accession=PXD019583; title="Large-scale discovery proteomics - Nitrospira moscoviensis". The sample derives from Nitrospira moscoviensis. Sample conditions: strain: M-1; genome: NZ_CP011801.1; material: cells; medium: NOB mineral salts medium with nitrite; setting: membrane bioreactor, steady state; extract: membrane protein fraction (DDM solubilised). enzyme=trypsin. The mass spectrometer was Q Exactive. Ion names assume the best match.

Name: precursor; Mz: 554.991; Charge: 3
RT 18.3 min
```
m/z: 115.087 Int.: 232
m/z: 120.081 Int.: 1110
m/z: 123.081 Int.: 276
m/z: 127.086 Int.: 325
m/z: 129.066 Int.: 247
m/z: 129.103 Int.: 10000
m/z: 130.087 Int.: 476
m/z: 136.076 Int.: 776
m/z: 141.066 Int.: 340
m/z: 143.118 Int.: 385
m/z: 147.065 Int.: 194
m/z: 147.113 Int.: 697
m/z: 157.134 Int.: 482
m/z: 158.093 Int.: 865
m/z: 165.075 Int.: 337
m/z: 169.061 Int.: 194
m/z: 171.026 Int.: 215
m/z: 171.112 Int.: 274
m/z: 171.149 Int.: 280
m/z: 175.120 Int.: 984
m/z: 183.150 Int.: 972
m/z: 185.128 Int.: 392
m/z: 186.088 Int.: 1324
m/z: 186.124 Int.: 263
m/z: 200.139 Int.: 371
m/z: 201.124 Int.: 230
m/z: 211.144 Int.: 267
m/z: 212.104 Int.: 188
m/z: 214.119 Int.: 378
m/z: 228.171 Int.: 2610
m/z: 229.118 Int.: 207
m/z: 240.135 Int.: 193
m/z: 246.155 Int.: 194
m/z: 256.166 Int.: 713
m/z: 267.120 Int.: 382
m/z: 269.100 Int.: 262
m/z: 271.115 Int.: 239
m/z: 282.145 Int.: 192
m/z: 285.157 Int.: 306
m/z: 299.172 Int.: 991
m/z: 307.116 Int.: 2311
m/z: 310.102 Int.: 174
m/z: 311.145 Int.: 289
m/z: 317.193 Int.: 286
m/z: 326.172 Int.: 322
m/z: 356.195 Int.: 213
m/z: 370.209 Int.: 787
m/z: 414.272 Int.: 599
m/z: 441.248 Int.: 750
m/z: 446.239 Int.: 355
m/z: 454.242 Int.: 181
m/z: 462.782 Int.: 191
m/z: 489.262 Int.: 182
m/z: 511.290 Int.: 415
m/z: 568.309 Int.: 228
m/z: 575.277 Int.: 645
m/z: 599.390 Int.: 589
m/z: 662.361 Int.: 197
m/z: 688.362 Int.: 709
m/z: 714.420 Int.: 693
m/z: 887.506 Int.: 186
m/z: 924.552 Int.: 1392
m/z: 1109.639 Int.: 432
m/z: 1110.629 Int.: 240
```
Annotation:
| m/z | ion |
|---|---|
| 147.113 | y1 |
| 414.272 | y4 |
| 599.390 | y6 |
| 714.420 | y7 |
| 924.552 | y9 |
| 462.782 | y9^2 |
| 1109.639 | y11 |
| 256.166 | b2 |
| 370.209 | b3 |
| 441.248 | b4 |
| 130.087 | y1-17 |
| 129.103 | a1 |
| 228.171 | a2 |
| 143.118 | internal-IG-28 |
| 157.134 | internal-AI-28 |
| 158.093 | internal-NA-28 |
| 171.112 | internal-IG |
| 183.150 | internal-PI-28 |
| 185.128 | internal-AI |
| 186.088 | internal-NA |
| 186.124 | internal-GK |
| 201.124 | internal-ID-28 |
| 211.144 | internal-PI |
| 214.119 | internal-VN |
| 229.118 | internal-ID |
| 285.157 | internal-VNA |
| 299.172 | internal-NAI |
| 326.172 | internal-PID |
| 356.195 | internal-NAIG |
| 511.290 | internal-PIDGK |
| 568.309 | internal-PIDGKG |
First choice: (+57.02)-VVNAIGQPIDGKGPIK
Estimated confidence: 75%
Measured neutral mass: 1661.951 Da